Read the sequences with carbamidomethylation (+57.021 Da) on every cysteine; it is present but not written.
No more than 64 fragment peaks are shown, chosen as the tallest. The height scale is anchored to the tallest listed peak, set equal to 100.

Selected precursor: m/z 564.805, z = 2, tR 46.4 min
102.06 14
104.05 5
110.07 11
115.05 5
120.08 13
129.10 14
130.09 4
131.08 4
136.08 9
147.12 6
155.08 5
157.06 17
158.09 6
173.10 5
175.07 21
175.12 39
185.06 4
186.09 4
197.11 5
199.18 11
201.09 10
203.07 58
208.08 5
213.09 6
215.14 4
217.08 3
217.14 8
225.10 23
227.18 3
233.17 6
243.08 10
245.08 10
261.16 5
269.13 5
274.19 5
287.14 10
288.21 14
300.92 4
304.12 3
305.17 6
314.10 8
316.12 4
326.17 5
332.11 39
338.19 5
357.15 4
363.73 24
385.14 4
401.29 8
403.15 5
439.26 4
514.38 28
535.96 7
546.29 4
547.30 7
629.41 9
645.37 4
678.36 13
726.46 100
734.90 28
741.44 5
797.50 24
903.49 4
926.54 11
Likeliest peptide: SDEAPDILIR
Confidence in the match: 0.99
Molecular formula: C48H81N13O18; Matched intensity: 64%; Precursor neutral mass: 1127.595 Da
Annotated peaks: 102.06 is imm. E, 158.09 is y1-NH3, 173.10 is int(EA-CO), 175.07 is a2, 175.12 is y1, 185.06 is b2-H2O, 199.18 is int(IL-CO), 201.09 is int(EA), 203.07 is b2, 213.09 is int(PD), 217.08 is int(DE-CO), 227.18 is int(IL), 245.08 is int(DE), 288.21 is y2, 304.12 is a3, 314.10 is b3-H2O, 316.12 is int(DEA), 326.17 is int(PDI), 332.11 is b3, 363.73 is y6²⁺, 385.14 is b4-H2O, 401.29 is y3, 403.15 is b4, 439.26 is int(PDIL), 514.38 is y4, 629.41 is y5, 726.46 is y6, 797.50 is y7, 926.54 is y8

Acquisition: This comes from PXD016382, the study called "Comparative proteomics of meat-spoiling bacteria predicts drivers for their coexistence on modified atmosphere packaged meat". Experimental condition: material: bacterial cells; medium: meat simulation medium; time: exponential growth phase. enzyme=trypsin. The mass spectrometer used was Q Exactive HF-X, with HCD as the fragmentation method.